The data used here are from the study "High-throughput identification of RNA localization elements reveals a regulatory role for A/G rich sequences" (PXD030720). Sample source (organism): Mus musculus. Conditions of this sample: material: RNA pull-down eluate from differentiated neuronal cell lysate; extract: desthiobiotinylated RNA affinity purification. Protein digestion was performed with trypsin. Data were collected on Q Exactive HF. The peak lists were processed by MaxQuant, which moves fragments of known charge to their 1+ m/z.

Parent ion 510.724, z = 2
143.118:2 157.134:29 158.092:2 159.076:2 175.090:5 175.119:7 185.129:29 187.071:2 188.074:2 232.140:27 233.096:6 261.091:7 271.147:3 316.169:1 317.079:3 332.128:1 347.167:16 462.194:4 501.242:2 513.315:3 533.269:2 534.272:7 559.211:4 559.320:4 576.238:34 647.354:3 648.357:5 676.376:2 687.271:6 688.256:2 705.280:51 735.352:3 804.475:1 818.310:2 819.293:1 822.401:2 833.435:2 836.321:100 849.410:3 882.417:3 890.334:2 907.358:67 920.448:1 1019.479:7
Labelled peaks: a2 = 157.134 | y1-NH3 = 158.092 | y1 = 175.119 | b2 = 185.129 | y2 = 232.140 | internal-ME-CO = 233.096 | internal-ME = 261.091 | b3 = 316.169 | internal-AME = 332.128 | y3 = 347.167 | y4 = 462.194 | y5-NH3 = 559.211 | y5 = 576.238 | y6-H2O = 687.271 | y6-NH3 = 688.256 | y6 = 705.280 | y7-H2O = 818.310 | y7-NH3 = 819.293 | y7 = 836.321 | y8-NH3 = 890.334 | y8 = 907.358
Candidates, best first:
* IAMENDDGR: high, 99%
Calculated monoisotopic mass: 1019.4342 Da
Share of listed intensity explained: 86%
Cleavages seen: 8 of 8
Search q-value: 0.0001
Measured neutral mass: 1019.433 Da
Stretches of unproven order: none